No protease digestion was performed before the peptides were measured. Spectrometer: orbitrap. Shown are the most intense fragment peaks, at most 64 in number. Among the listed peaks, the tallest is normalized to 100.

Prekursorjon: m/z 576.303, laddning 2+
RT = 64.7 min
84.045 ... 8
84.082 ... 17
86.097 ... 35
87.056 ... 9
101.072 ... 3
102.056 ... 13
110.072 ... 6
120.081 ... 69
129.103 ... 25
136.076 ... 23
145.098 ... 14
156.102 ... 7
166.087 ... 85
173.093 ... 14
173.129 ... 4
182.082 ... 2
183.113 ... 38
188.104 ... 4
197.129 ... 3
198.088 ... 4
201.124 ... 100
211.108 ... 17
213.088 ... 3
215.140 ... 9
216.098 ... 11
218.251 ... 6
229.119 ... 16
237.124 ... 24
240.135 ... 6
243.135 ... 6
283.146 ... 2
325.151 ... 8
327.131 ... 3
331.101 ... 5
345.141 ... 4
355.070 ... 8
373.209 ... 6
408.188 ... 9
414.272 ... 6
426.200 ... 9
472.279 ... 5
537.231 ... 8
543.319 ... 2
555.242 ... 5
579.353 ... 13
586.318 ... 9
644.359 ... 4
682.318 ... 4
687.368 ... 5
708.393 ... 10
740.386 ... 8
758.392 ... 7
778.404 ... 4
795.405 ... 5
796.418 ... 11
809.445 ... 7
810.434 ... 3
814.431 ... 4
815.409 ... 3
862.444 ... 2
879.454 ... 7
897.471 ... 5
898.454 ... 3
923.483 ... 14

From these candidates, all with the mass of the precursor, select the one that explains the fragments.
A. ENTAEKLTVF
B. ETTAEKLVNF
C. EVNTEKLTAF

Pick C, EVNTEKLTAF. How many b and y ions does each candidate match? 2 for A, 1 for B and 8 for C.

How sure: 99%
Ions assigned: 84.05 Imm-E-H2O, 84.08 Imm-K-NH3, 86.10 Imm-L/I, 87.06 Imm-N, 102.06 a1, 120.08 Imm-F, 145.10 int TA-CO, 166.09 y1, 173.09 int TA, 188.10 int NT-CO, 197.13 int LT-H2O, 198.09 int NT-H2O, 201.12 a2, 211.11 b2-H2O, 215.14 int LT, 216.10 int NT, 229.12 b2, 237.12 y2, 325.15 b3-H2O, 327.13 int NTE-H2O, 345.14 int NTE, 414.27 int KLTA, 426.20 b4-H2O, 472.28 int TEKL, 555.24 b5-H2O, 579.35 y5, 708.39 y6, 796.42 b7-H2O, 809.45 y7, 814.43 b7, 897.47 b8-H2O, 898.45 b8-NH3, 923.48 y8